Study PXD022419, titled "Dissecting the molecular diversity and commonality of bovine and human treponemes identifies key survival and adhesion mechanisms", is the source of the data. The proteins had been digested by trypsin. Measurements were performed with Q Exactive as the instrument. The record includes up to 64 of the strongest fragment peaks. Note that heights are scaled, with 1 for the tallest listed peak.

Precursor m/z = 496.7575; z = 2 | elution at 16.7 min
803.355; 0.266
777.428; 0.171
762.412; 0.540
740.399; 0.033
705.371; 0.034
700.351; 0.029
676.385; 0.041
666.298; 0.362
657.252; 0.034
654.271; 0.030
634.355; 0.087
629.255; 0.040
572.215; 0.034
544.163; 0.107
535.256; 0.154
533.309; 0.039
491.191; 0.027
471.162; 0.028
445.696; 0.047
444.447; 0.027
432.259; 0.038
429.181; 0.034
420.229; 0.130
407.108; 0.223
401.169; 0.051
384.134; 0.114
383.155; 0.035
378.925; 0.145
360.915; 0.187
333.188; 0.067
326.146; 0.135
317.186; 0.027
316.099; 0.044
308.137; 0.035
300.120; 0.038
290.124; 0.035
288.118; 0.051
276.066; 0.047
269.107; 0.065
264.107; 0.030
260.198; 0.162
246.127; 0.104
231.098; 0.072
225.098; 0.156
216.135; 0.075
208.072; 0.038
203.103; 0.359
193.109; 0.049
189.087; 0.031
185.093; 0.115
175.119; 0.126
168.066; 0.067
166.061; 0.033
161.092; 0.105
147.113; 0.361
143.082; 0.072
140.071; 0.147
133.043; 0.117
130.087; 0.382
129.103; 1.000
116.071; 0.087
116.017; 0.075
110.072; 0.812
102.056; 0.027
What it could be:
#1 TEGATTVGTR (prob. 99%)
Mass error: +7.1 ppm | Share of listed intensity explained: 17% | Bonds covered: 7 of 9 | Protein: Uncharacterized protein (HMPREF9195_00429, A0AA87NTM1) | Protein positions: 1036-1045
Peaks accounted for: 762.412 (y8) | 203.103 (a2) | 175.119 (y1) | 634.355 (y6) | 231.098 (b2) | 333.188 (y3) | 288.118 (b3) | 533.309 (y5) | 432.259 (y4) | 102.056 (imm. E)
Another precursor seems to contribute: TSHMDC[Carbamidomethyl]IK, 2+, precursor 496.22. Ions: 147.113 (y1) | 189.087 (b2) | 260.198 (y2) | 326.146 (b3) | 420.229 (y3) | 535.256 (y4) | 572.215 (b5) | 666.298 (y5) | 803.355 (y6)